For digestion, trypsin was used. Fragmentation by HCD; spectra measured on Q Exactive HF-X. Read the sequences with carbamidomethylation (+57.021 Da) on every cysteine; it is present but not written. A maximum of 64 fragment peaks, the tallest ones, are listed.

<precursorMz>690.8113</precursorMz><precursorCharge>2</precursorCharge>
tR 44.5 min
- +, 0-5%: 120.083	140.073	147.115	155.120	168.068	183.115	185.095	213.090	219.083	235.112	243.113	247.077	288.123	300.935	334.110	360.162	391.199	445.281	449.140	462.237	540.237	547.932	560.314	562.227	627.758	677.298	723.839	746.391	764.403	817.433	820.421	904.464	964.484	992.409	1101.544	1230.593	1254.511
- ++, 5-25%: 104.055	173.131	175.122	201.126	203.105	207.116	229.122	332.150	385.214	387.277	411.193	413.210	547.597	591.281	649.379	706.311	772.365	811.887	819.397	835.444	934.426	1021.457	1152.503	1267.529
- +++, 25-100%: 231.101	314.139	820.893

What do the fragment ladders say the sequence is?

Neutral mass 1379.608 Da (precursor m/z 690.8113, 2+).

Stepping through the y ions from the C-terminus, beginning from water plus a proton (19.018):
y1 175.122: +156.104 = R
y3 391.199: +216.077 = perhaps D + T, or E + S (order unknown)
y4 462.237: +71.038 = A
y5 591.281: +129.044 = E
y6 706.311: +115.030 = D
y7 819.397: +113.086 = L/I
y8 934.426: +115.029 = D
y9 1021.457: +87.031 = S
y10 1152.503: +131.046 = M
y11 1267.529: +115.026 = D
Step from the last y ion to MH+: 113.09 = L/I

Starting from a proton (1.007), the b series reads from the N-terminus:
b2 229.122: +228.115 = perhaps D + L/I, or E + V (order unknown)
b3 360.162: +131.040 = M
b5 562.227: +202.065 = perhaps A + M, or D + S (order unknown)

Reading, N- to C-terminus: LDMSDLDEA[gap 216.077]R (unresolved stretches are given as masses). L stands for leucine or isoleucine, which have the same mass.

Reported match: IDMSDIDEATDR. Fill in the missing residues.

- TD: calculated 216.075, observed 216.077
Calculated mass 1379.587 Da; observed 1379.608 Da.

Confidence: 99%
Assignments:
* 104.055 = immonium M
* 175.122 = y1+
* 201.126 = a2+
* 229.122 = b2+
* 288.123 = internal ATD
* 334.110 = internal DMS
* 360.162 = b3+
* 391.199 = y3+
* 449.140 = internal DMSD
* 462.237 = y4+
* 562.227 = b5+
* 591.281 = y5+
* 706.311 = y6+
* 819.397 = y7+
* 934.426 = y8+
* 1021.457 = y9+
* 1152.503 = y10+
* 1267.529 = y11+
Another precursor seems to contribute: TETVPPTDEHEADFDIVR, charge 3, m/z 691.00; its peaks: b2+ 231.101, b3+ 332.150, y3+ 387.277, y5+ 649.379, y6+ 764.403, y7+ 835.444, y8+ 964.484, y9+ 1101.544, y10+ 1230.593